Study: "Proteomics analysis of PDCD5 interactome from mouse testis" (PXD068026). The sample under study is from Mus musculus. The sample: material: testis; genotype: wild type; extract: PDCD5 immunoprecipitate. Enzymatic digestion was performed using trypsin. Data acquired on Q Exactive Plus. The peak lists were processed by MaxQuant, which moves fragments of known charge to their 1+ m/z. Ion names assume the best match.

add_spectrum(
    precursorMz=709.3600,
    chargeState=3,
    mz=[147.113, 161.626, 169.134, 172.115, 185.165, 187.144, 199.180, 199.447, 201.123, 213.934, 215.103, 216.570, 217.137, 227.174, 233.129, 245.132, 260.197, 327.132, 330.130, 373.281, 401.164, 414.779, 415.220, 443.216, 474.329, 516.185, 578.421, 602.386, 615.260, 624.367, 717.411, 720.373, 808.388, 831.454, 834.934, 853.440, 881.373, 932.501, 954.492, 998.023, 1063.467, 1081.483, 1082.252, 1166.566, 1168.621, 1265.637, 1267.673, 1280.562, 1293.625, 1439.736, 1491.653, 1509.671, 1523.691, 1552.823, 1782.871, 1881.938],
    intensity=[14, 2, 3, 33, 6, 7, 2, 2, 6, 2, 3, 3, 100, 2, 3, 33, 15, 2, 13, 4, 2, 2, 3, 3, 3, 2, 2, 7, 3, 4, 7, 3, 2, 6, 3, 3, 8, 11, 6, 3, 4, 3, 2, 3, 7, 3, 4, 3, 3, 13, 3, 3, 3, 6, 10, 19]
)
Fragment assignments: no ion series assigned
Potential peptides: not identified
Measured neutral mass: 2125.058 Da